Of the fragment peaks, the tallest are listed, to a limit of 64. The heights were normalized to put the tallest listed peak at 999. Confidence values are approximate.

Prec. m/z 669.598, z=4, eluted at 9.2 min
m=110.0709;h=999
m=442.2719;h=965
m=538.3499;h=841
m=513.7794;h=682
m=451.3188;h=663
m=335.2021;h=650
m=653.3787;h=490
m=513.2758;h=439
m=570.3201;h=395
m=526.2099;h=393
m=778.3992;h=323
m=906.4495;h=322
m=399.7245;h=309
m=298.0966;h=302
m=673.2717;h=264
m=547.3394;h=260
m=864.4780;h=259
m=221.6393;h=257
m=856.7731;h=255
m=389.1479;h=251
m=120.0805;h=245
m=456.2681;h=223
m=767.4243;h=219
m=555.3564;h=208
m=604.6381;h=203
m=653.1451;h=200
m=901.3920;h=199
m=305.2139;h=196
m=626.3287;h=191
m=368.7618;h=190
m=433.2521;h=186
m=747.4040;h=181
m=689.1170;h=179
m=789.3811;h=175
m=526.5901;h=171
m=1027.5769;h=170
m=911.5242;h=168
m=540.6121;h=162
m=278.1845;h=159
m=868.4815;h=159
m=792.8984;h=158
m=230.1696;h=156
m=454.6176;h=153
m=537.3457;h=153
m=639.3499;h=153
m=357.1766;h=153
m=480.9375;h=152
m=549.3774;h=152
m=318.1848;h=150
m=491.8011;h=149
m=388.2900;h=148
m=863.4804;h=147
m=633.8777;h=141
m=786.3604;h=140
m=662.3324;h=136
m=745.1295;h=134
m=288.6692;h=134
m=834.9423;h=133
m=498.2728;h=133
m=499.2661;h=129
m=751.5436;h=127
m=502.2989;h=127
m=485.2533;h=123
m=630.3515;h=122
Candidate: [TMTpro]-HLNEIDLFHC[Carbamidomethyl]IDPNDSK[TMTpro] [near certain, 99%]
PTMs: a TMTpro tag on the N-terminus, carbamidomethylation on C10 and a TMTpro tag on K17
Elemental formula: C105[13C]14H185N27[15N]4O36S
Theoretical neutral mass: 2674.3670 Da
Explained intensity: 60%
Cleavages seen: 12 of 16
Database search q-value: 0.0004
Observed mass: 2674.363 Da
Residues the ladder does not order: F8-D12
What each peak is: y1 +K[TMTpro] at 451.3188; y2 +S at 538.3499; y3 +D at 653.3787; y4 +N at 767.4243; y5 +P at 864.4780; b1 +[TMTpro]-H at 442.2719; b1^2 at 221.6393; b2 +L at 555.3564; b2^2 at 278.1845; b3^2 +N at 335.2021; b4^2 +E at 399.7245; b5 +I at 911.5242; b5^2 at 456.2681; b6^2 +D at 513.7794; b7^2 +L at 570.3201; b12^2 at 906.4495; b12^3 at 604.6381; y3-18^2 at 318.1848; b2-18 at 537.3457; internal-HC[Carbamidomethyl] at 298.0966; internal-LNE at 357.1766; internal-C[Carbamidomethyl]ID at 389.1479; internal-HC[Carbamidomethyl]ID at 526.2099; Imm-H at 110.0709; Imm-F at 120.0805; tag ion at 305.2139

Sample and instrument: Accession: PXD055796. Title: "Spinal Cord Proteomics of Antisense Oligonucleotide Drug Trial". Sample organism: Homo sapiens. Sample details: run type: fraction series; material: spinal cord tissue; extract: high-pH reversed-phase peptide fraction; fraction: 86. enzyme=trypsin. Mass spectrometer: Orbitrap Astral. Fragmentation method: HCD.